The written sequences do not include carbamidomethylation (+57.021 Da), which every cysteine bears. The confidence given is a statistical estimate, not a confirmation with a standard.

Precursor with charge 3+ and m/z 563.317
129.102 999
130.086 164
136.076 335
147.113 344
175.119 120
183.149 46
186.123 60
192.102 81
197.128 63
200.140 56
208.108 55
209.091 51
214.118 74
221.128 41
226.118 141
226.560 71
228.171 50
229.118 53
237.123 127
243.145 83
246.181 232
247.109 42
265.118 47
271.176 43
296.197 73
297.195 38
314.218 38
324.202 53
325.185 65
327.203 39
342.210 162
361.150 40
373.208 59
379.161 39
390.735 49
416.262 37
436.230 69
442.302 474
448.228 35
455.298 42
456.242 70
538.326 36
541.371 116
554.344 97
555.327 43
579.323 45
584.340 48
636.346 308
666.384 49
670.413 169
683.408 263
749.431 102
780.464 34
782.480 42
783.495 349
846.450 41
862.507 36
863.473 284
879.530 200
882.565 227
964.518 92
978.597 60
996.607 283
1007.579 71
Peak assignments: 147.113 [y1] | 373.208 [b4] | 129.102 [y1-H2O] | 130.086 [y1-NH3] | 136.076 [immonium Y]
Putative peptide: TSAIRIPAYVKDPEK 60%
Neutral mass: 1686.929 Da
Apparently also in the isolation window: KNVIEVPVVK, 2+, precursor 562.86. Ions: 243.145 [b2] | 246.181 [y2] | 442.302 [y4] | 455.298 [b4] | 541.371 [y5] | 584.340 [b5] | 670.413 [y6] | 683.408 [b6] | 780.464 [b7] | 783.495 [y7] | 879.530 [b8] | 882.565 [y8] | 978.597 [b9] | 996.607 [y9]

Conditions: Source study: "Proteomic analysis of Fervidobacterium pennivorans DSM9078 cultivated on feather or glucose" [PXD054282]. Sample species: Fervidobacterium pennivorans DSM 9078. Recorded for this sample: strain: DSM 9078; genome: CP003260. Proteolytic enzyme: trypsin. The spectra were recorded on Orbitrap Exploris 480.